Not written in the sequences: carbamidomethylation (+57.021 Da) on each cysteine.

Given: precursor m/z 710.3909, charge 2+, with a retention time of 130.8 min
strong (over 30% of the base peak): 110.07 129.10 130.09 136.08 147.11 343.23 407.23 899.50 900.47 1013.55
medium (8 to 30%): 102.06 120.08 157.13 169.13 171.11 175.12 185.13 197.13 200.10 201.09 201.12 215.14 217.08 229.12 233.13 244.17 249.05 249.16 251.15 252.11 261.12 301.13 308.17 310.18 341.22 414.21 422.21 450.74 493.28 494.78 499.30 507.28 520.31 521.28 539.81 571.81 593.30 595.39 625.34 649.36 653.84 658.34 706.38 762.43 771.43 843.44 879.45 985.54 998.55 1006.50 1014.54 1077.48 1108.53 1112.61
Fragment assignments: 110.07 [imm H], 147.11 [y1+], 407.23 [y3+], 129.10 [y1-H2O+], 130.09 [y1-NH3+], 900.47 [b8+], 136.08 [imm Y], 1013.55 [b9+], 899.50 [y7+], 233.13 [internal-PY-CO], 310.18 [y2+], 520.31 [y4+], 625.34 [y10++], 493.28 [internal-HLEL], 450.74 [b8++], 308.17 [b3+], 422.21 [b4+], 261.12 [internal-PY], 658.34 [b6+], 771.43 [b7+], 521.28 [b5+], 1112.61 [y9+], 507.28 [b9++], 653.84 [y11++], 252.11 [internal-HN], 251.15 [internal-HL], 649.36 [y5+], 998.55 [y8+], 102.06 [imm E], 762.43 [y6+], 171.11 [b2+]
Best match: LGHNVHLELPYK
Confidence: 99%
PTMs: none
Calculated monoisotopic mass: 1418.7670 Da
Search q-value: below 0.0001
Species: Danio rerio

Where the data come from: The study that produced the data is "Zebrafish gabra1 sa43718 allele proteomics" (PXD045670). Sample organism: Danio rerio. Protease: trypsin. Tandem mass spectra were obtained on Q Exactive.